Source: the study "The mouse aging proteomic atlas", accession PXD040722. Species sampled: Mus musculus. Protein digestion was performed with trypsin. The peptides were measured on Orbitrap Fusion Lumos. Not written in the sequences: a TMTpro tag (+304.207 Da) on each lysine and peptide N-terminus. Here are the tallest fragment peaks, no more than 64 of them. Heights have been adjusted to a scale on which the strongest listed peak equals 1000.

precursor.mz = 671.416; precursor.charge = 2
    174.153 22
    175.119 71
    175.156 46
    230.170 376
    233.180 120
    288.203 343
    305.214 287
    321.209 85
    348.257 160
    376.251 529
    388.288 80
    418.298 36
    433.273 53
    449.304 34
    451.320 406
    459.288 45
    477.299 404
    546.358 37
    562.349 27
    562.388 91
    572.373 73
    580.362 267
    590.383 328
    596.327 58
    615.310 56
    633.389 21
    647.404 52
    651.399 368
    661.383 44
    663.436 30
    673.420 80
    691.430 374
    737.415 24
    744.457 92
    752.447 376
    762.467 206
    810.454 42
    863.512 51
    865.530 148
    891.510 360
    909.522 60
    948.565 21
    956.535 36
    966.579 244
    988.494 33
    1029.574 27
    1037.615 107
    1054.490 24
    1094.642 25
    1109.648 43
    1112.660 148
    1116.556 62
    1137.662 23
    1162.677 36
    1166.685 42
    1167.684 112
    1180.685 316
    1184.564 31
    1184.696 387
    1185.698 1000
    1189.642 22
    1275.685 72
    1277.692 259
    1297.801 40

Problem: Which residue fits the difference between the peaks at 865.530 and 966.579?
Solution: Subtraction gives 101.049, which matches the residue mass of threonine (T) (101.048).

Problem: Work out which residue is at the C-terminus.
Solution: Lysine (K).

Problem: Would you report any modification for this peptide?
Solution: Modifications to report: none.

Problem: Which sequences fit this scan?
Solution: ATLTAEK (99%)

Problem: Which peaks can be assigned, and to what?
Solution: 451.32 = y1, 580.36 = y2, 651.40 = y3, 752.45 = y4, 865.53 = y5, 433.27 = y5²⁺, 966.58 = y6, 376.25 = b1, 477.30 = b2, 590.38 = b3, 691.43 = b4, 762.47 = b5, 891.51 = b6, 562.35 = y2-H2O, 633.39 = y3-H2O, 948.57 = y6-H2O, 459.29 = b2-H2O, 572.37 = b3-H2O, 673.42 = b4-H2O, 744.46 = b5-H2O, 348.26 = a1, 449.30 = a2, 562.39 = a3, 663.44 = a4, 863.51 = a6, 305.21 = intact tag

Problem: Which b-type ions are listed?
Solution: b1, b2, b3, b4, b5 and b6.

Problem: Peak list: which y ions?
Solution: y1, y2, y3, y4, y5 and y6.

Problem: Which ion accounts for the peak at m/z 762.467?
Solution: The signal at m/z 762.467 corresponds to b5, namely the first 5 residues (ATLTA), charge 1+.